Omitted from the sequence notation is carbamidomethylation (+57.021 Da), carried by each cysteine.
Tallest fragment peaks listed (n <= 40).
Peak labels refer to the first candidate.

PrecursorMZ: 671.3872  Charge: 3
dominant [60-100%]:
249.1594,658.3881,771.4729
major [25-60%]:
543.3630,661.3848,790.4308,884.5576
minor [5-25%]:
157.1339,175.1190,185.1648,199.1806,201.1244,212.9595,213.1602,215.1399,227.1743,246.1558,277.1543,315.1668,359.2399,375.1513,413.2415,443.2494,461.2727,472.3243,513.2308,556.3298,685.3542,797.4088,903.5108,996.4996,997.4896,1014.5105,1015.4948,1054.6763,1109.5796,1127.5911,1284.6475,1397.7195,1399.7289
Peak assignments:
* 175.12 = y1 +R
* 246.16 = y2 +A
* 359.24 = y3 +L
* 472.32 = y4 +L
* 543.36 = y5 +A
* 658.39 = y6 +D
* 771.47 = y7 +L
* 884.56 = y8 +L
* 213.16 = b2 +LV
* 443.25 = b4 +ET
* 556.33 = b5 +L
* 1014.51 = b10
* 1127.59 = b11 +L
* 996.50 = b10-H2O
* 997.49 = b10-NH3
* 1109.58 = b11-H2O
* 185.16 = a2
* 199.18 = LL-CO internal
* 215.14 = TL internal
* 227.17 = LL internal
* 413.24 = LLDA internal
Shortlist:
1. LVETLQADSGLLLDALLAR via the M+1 peak, probability 90%
Mods: none; Molecular formula: C89H155N23O29; Monoisotopic mass: 2010.1361 Da; Bond coverage: 12 of 18; Source protein: Nucleolar protein 3 (NOL3, O60936); Location: 19-37; Species: Homo sapiens; Neutral mass: 2011.140 Da (M+1 peak)

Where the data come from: Species: Homo sapiens. Experimental condition: material: lung tissue; clinical group: lung adenocarcinoma tumor; method: nanoLC-MS/MS, Q Exactive Plus, data-dependent, label-free. The proteins underwent trypsin digestion. Fragmentation used: HCD.